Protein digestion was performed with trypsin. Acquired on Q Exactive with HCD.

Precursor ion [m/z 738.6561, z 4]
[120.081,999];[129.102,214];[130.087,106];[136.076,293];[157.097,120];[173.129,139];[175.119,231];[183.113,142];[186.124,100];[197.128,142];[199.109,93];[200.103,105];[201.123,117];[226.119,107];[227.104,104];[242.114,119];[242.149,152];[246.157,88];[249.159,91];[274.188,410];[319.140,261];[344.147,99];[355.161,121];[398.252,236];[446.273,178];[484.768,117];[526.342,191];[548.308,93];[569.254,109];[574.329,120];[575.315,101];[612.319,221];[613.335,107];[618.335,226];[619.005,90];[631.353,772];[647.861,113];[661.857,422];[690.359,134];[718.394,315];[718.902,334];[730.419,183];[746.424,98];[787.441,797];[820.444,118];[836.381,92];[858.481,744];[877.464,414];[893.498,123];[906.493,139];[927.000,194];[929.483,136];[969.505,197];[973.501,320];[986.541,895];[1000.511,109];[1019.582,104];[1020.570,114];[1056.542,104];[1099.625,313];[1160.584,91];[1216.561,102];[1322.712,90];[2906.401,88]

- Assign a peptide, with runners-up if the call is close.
  1. RAGIKPEQVDEVIFGNVIQAGVGQSLAR, 99%

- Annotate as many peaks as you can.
  imm F = 120.08 | internal GV-28 = 129.10 | internal GV = 157.10 | internal SL-28 = 173.13 | y1 = 175.12 | internal SL-18 = 183.11 | internal PE-28 = 199.11 | internal QA = 200.10 | internal SL = 201.12 | internal PE = 227.10 | internal IQ = 242.15 | y2 = 246.16 | internal FGN = 319.14 | internal VDE = 344.15 | internal PEQ = 355.16 | b4 = 398.25 | y4 = 446.27 | y10-18(2+) = 484.77 | b5 = 526.34 | internal PEQVD = 569.25 | y5 = 574.33 | b11(2+) = 612.32 | y6-18 = 613.34 | b17(3+) = 618.34 | y6 = 631.35 | y13-18(2+) = 647.86 | b12(2+) = 661.86 | b13(2+) = 718.39 | b13(2+) iso1 = 718.90 | y7 = 730.42 | y8 = 787.44 | b15(2+) = 820.44 | y9 = 858.48 | b16(2+) = 877.46 | b17(2+) = 927.00 | y10-17 = 969.51 | y10 = 986.54 | y11 = 1099.63 | b12 = 1322.71

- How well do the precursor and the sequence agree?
  A theoretical m/z of 738.6570 puts the error at -1.2 ppm.

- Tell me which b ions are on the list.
  b4, b5, b11, b12, b13, b15, b16 and b17.

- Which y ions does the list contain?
  y1, y2, y4, y5, y6, y7, y8, y9, y10 and y11.